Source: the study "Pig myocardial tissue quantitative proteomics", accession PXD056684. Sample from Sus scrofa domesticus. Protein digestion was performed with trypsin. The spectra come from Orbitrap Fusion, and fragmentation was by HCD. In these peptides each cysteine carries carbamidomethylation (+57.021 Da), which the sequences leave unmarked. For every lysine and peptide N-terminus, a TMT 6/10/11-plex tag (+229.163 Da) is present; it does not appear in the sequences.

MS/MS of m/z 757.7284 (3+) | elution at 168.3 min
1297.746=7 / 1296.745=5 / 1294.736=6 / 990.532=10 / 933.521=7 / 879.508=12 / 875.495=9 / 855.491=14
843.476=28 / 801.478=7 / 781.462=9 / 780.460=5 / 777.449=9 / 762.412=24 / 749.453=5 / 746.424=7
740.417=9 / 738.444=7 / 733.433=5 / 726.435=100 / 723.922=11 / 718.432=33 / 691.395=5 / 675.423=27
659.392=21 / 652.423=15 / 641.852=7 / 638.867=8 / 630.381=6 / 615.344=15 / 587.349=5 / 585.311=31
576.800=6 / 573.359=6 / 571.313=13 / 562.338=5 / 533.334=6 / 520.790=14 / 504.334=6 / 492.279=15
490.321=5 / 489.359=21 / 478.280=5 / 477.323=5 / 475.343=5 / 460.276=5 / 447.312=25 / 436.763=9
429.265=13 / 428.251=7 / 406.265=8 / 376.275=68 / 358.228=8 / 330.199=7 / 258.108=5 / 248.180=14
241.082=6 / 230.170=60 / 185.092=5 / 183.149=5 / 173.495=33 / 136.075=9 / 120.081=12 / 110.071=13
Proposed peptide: QAWFIDNEEQEYIK
Chance of being right: 99%
PTMs: only the fixed ones
Chemical formula: C99[13C]8H157N21[15N]2O31
Mass error: +0.4 ppm
Share of listed intensity explained: 31%
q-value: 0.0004
Neutral mass: 2270.163 Da
Assignments: 120.081 is F immonium, 136.075 is Y immonium, 230.170 is cleaved tag, 358.228 is b1, 376.275 is y1, 429.265 is b2, 489.359 is y2, 587.349 is a3, 615.344 is b3, 652.423 is y3, 762.412 is b4, 781.462 is y4, 875.495 is b5, 990.532 is b6